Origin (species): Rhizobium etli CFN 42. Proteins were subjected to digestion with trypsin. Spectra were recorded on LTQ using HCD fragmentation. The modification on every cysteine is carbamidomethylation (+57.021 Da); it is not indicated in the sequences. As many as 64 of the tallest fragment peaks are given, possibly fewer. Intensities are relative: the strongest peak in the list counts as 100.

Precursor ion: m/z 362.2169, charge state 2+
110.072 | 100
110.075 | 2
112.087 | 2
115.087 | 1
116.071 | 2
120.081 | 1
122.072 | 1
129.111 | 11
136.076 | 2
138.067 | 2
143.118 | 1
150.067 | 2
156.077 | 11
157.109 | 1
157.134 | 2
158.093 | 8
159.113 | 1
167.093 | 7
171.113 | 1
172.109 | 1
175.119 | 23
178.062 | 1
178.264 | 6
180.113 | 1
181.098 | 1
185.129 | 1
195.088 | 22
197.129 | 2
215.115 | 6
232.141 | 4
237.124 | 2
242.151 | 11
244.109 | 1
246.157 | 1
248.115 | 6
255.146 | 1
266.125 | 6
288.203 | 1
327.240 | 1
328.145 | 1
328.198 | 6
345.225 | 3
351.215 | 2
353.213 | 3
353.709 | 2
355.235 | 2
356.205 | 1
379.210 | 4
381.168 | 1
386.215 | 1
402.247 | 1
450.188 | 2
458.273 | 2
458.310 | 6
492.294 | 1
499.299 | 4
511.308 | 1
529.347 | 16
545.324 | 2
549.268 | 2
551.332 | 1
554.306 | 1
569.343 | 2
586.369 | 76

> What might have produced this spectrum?
- HGALLGR | 0.99

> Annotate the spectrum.
immonium H = 110.072, immonium R-NH3 = 112.087, int LG-CO = 143.118, y1-H2O = 157.109, int AL-CO = 157.134, y1-NH3 = 158.093, a2 = 167.093, int LG = 171.113, y1 = 175.119, int AL = 185.129, b2 = 195.088, y2-NH3 = 215.115, y2 = 232.141, int GAL = 242.151, b3-H2O = 248.115, b3 = 266.125, y3-NH3 = 328.198, y3 = 345.225, a4 = 351.215, precursor-H2O^2 = 353.213, int GALL = 355.235, b4 = 379.210, y4 = 458.310, b5 = 492.294, y5 = 529.347, y6-NH3 = 569.343, y6 = 586.369

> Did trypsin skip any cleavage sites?
Count: 0.

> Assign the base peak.
m/z 110.072: immonium H, the immonium ion of histidine.

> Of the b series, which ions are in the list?
b2, b3, b4 and b5.

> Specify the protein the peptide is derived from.
dihydrouracil dehydrogenase (NAD(+)) (RHE_CH03277, Q2K545), residues 210 to 216.